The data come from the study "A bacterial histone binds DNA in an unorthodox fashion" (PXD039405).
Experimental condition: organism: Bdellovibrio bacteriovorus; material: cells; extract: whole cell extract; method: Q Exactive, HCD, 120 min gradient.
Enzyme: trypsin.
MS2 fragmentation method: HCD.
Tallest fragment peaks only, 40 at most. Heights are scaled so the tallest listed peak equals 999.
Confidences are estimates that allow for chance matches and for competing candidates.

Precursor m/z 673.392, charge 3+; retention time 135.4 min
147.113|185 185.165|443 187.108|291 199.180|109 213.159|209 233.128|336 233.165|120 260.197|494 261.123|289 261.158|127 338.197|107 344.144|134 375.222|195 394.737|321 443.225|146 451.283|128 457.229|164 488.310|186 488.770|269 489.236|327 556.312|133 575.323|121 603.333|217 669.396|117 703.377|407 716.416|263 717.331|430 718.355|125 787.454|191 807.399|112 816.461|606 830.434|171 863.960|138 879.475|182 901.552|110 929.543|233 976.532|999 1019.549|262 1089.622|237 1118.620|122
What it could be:
- FIK[Carboxymethyl]QQLILPYLDIDIK (70%)
Precursor neutral mass: 2017.154 Da
Annotation: 976.532 -> y(8) | 816.461 -> b(6) | 260.197 -> y(2) | 703.377 -> b(5) | 233.128 -> internal PY-CO | 489.236 -> internal PYLD | 261.123 -> internal PY | 488.770 -> y(8)++ | 716.416 -> y(6) | 1089.622 -> y(9) | 929.543 -> b(7) | 603.333 -> y(5) | 375.222 -> y(3) | 488.310 -> y(4) | 147.113 -> y(1) | 879.475 -> y(7) | 457.229 -> internal LDID | 443.225 -> internal K[Carboxymethyl]QQ | 344.144 -> internal DID | 556.312 -> internal IK[Carboxymethyl]QQ | 261.158 -> b(2) | 575.323 -> b(4) | 233.165 -> a(2) | 901.552 -> a(7)